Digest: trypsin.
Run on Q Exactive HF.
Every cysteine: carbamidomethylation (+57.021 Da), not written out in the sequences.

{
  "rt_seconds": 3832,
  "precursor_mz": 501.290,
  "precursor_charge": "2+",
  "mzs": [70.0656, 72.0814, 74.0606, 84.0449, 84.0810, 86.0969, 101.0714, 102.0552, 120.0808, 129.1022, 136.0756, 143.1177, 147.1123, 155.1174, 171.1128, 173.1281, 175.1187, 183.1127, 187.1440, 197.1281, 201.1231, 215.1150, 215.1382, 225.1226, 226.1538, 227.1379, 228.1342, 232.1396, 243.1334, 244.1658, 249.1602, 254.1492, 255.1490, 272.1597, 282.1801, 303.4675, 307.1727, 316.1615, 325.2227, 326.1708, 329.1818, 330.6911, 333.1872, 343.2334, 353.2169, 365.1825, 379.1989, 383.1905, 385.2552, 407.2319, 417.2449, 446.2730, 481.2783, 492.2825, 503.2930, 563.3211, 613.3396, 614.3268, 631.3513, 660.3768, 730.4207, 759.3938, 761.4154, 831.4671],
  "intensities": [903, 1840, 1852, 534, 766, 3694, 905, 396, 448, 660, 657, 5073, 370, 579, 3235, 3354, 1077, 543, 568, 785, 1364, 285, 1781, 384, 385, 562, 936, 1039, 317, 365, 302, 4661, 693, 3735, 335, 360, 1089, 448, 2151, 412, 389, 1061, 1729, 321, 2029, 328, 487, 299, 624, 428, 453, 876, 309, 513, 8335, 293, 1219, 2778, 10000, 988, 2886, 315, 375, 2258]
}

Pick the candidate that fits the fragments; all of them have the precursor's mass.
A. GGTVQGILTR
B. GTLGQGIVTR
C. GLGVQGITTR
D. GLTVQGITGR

GLTVQGITGR, option D.

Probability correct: 99%
Peak labels: y(6) = 631.35; y(5) = 503.29; a(2) = 143.12; b(3)-H2O = 254.15; b(3) = 272.16; imm(L/I) = 86.10; internal-TV-CO = 173.13; b(2) = 171.11; y(7) = 730.42; y(6)-NH3 = 614.33; y(8) = 831.47; b(4)-H2O = 353.22; imm(T) = 74.06; imm(V) = 72.08; internal-LT = 215.14; y(3) = 333.19; internal-TV = 201.12; y(6)-H2O = 613.34; y(6)-H2O++ = 307.17; y(1) = 175.12; y(2) = 232.14; internal-VQ = 228.13; imm(Q) = 101.07; y(4) = 446.27; internal-LT-H2O = 197.13; internal-LT-CO = 187.14; internal-TV-H2O = 183.11; imm(Q-NH3) = 84.04; precursor-H2O++ = 492.28; y(3)-NH3 = 316.16; y(8)-H2O++ = 407.23; internal-TVQ = 329.18; a(3) = 244.17; b(5)-H2O = 481.28; y(2)-NH3 = 215.12